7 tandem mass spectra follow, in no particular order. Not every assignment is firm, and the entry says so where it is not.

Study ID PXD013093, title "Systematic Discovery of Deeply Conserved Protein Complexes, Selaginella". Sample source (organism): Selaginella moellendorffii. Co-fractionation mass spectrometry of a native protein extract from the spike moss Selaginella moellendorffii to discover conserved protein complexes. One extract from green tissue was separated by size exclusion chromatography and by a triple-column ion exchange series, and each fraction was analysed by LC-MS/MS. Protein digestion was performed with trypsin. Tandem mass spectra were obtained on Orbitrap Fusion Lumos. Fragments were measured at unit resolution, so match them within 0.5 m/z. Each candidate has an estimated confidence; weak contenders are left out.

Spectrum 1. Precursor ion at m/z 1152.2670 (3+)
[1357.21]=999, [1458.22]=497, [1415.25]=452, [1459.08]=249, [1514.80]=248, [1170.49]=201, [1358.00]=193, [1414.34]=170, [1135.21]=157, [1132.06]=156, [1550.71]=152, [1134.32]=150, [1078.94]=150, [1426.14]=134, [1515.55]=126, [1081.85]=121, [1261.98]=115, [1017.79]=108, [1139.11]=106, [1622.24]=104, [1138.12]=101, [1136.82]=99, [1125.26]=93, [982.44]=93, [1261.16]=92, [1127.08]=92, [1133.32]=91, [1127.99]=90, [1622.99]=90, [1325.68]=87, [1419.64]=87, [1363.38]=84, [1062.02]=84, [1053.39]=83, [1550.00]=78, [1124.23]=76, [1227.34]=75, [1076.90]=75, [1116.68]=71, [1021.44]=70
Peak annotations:
- 1017.79: y20++ or b21-H2O++
- 1053.39: y21++
- 1081.85: y32+++
- 1116.68: b11+
- 1127.08: y22++
- 1136.82: y10+
- 1170.49: y23++
- 1414.34: y27++
- 1458.22: y28++
- 1622.24: y32++
Top hit: LVGSALSDPYLSFAAGM(ox)NGLAGPLHGLANQEVLR (confidence 0.90)
Precursor error: +2.2 ppm; Intensity explained: 25%; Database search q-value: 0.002; Stretches of unproven order: L1-V2, G3-L6, D8-L11, A14-L24, H25-R34

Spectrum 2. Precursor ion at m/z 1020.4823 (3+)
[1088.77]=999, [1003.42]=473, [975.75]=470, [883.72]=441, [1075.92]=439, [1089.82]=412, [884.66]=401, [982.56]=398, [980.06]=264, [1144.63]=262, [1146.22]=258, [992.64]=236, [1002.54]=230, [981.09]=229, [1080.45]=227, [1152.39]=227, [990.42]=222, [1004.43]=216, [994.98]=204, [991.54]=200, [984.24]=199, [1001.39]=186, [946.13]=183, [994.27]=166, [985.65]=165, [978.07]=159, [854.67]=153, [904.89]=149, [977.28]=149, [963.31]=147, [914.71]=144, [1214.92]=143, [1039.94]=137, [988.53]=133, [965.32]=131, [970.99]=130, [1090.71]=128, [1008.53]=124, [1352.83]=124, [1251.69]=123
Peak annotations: none made
Top hit: unassigned

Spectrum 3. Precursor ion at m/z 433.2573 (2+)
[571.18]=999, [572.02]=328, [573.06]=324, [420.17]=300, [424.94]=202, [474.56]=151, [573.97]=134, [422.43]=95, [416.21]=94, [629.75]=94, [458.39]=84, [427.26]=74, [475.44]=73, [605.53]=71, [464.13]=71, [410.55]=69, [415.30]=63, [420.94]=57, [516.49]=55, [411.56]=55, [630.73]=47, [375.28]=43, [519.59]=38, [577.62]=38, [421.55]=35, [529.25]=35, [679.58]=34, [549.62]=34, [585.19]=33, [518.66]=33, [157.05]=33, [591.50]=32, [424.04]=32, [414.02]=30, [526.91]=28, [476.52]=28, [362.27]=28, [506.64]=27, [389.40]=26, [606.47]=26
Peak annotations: none made
Top hit: no peptide assigned

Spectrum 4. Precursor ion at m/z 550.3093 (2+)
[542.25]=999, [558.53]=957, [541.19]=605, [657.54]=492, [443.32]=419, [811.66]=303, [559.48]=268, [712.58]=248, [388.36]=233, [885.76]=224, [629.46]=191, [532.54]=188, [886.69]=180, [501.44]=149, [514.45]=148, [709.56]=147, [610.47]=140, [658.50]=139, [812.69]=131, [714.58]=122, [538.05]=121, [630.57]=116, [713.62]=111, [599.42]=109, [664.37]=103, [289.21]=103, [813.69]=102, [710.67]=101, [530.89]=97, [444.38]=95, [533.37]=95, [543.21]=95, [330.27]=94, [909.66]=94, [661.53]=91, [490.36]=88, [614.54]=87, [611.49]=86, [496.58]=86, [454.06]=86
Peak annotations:
- 541.19: p-H2O++
- 542.25: p-NH3++
Top hit: SSLPSPDKLR (confidence 0.35)

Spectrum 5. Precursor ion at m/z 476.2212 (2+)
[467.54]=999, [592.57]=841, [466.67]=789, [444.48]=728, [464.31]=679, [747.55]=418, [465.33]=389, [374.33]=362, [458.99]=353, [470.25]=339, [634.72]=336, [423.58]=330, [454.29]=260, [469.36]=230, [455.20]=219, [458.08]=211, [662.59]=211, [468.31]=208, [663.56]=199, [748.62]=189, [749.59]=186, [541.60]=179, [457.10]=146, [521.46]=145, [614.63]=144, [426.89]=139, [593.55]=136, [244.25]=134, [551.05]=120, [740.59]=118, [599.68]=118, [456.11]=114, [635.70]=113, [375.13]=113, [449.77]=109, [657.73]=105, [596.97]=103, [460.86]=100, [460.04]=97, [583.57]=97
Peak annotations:
- 374.33: y3+
- 467.54: p-H2O++
- 521.46: y4+
- 747.55: y6+
- 748.62: y6+ isotope
Top hit: M(ox)GPEFQAR (confidence 0.45)

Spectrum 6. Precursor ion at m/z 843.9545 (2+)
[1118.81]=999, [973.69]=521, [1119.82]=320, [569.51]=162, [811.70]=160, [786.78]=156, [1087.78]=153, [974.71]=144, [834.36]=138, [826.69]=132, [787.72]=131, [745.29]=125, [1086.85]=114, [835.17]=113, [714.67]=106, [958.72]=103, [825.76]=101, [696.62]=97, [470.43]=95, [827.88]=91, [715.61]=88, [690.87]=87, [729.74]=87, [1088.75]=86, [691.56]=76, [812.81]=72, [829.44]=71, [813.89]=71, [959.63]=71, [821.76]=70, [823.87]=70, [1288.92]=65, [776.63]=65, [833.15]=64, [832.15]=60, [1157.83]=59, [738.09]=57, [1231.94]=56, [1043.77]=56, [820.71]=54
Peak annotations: none made
Top hit: no peptide assigned

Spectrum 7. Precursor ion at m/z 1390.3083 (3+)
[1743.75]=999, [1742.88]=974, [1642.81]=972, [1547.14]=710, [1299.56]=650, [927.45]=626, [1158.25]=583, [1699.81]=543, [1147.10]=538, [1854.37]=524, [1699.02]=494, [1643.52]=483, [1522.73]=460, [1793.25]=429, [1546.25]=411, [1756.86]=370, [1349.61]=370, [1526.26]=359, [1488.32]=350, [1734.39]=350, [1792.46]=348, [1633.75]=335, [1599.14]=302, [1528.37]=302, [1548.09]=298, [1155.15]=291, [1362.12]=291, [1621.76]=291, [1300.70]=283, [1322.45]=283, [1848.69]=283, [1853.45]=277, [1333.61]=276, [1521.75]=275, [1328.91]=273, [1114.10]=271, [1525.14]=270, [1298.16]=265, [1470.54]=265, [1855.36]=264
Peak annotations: none made
Top hit: no peptide assigned